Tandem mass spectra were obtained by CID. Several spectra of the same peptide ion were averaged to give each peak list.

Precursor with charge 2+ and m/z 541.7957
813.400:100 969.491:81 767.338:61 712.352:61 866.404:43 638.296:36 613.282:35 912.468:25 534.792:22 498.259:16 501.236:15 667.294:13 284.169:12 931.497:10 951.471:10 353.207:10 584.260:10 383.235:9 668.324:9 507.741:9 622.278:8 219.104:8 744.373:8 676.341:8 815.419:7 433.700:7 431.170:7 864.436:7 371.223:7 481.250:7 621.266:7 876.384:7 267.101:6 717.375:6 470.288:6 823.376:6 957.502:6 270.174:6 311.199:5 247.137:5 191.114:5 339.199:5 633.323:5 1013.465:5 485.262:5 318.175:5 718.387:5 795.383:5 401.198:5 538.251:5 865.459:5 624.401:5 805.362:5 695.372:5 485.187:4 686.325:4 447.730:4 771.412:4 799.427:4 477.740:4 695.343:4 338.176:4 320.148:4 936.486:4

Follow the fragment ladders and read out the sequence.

The precursor at m/z 541.7957 with charge 2+ has a neutral mass of 1081.577 Da.

y-ion ladder, read starting at the C-terminus, from H2O plus a proton (19.018):
y2 284.169: +265.151 = a gap (could be H + K, in either order)
y3 383.235: +99.066 = V
y4 498.259: +115.024 = D
y5 613.282: +115.023 = D
y6 712.352: +99.070 = V
y7 813.400: +101.048 = T
y8 912.468: +99.068 = V
y9 969.491: +57.023 = G
Mass difference, last y ion to MH+: 113.09 = L/I

b series, read from the N-terminus, beginning at a proton (1.007):
b? 270.174: +269.167 = a gap (could be L/I + R, in either order)
b? 371.223: +101.049 = T
b? 470.288: +99.065 = V
b? 799.427: +329.139 = a gap (residues unknown)
b? 936.486: +137.059 = H
Subtracting water and the last b ion from MH+: 128.09 = K

Match: IGVTVDDVHK, calculated mass 1081.577 Da. The masses do not tell L from I, so that choice is not read from the ladders.

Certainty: almost certain, 99%
Ion assignments: 813.40: y7, 969.49: y9, 712.35: y6, 613.28: y5, 912.47: y8, 498.26: y4, 284.17: y2, 951.47: y9-H2O, 353.21: b4-H2O, 383.24: y3, 431.17: int TVDD, 371.22: b4, 470.29: b5, 270.17: b3, 795.38: y7-H2O, 447.73: y8-H2O^2, 771.41: a8, 799.43: b8, 695.34: y6-NH3, 936.49: b9